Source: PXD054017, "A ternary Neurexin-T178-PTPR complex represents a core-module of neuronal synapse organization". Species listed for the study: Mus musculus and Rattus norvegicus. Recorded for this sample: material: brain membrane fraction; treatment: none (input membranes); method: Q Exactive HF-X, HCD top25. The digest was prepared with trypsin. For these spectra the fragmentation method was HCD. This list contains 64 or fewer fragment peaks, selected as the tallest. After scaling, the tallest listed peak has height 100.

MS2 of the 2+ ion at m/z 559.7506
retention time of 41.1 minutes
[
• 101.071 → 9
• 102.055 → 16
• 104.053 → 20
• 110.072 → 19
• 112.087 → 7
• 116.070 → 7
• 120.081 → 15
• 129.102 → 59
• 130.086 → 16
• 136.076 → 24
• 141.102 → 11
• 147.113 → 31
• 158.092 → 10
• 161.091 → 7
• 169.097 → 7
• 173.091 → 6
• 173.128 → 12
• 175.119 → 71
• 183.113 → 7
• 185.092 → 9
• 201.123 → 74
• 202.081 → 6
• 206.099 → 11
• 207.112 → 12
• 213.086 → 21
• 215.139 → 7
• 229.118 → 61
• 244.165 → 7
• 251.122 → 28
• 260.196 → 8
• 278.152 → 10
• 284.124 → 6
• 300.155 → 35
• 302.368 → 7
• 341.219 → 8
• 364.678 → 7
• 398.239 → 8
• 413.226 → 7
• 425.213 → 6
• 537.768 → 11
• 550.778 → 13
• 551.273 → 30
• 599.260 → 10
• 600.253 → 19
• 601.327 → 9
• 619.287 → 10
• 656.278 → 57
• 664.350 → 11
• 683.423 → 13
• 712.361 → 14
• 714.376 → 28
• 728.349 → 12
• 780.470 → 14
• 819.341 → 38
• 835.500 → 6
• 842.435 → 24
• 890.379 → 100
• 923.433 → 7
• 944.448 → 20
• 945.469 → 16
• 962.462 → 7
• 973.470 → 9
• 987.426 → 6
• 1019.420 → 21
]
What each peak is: 102.055 (Imm-E); 112.087 (Imm-R-NH3); 136.076 (Imm-Y); 158.092 (y1-NH3); 175.119 (y1); 201.123 (a2); 229.118 (b2); 300.155 (b3); 425.213 (y3); 599.260 (y4); 656.278 (y5); 819.341 (y6); 890.379 (y7); 1019.420 (y8)
Call: VEAYGC(+71.04)SYR
Match confidence: 0.90
PTMs: propionamide on C6
Elemental formula: C48H71N13O16S
Error: +0.4 ppm
Backbone bonds with an ion: 7 of 8
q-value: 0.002
Neutral mass: 1117.487 Da
Stretches of unproven order: S7-Y8